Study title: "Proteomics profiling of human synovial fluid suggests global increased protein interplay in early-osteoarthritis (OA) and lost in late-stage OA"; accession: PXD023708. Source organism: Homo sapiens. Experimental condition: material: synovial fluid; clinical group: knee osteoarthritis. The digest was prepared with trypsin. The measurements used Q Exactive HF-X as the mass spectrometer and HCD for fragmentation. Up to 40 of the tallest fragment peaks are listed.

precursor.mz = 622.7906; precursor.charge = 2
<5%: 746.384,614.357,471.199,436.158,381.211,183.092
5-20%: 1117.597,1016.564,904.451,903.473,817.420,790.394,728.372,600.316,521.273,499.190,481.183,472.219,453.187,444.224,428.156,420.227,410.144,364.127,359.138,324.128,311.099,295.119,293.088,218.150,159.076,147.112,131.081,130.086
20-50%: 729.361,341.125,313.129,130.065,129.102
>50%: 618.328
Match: D[Dehydrated]GWSAQPTC[Carbamidomethyl]IK (fairly confident)
Molecular formula: C54H81N15O17S; Calculated mass: 1243.5656 Da; Error: +0.9 ppm; Observed mass: 1243.567 Da; Residues whose order the peaks leave open: D1-W3, C9-I10
Peak identities:
- y1-H2O, 129.10
- y1-NH3, 130.09
- int SA-CO, 131.08
- y1, 147.11
- int SA, 159.08
- a3, 313.13
- b3, 341.13
- int PTC[Carbamidomethyl], 359.14
- b4-H2O, 410.14
- y3, 420.23
- b4, 428.16
- a5, 471.20
- int PTC[Carbamidomethyl]I, 472.22
- b5-H2O, 481.18
- b5, 499.19
- y4, 521.27
- y5-H2O, 600.32
- y5, 618.33
- y6-H2O, 728.37
- y6-NH3, 729.36
- y6, 746.38
- y7, 817.42
- y8, 904.45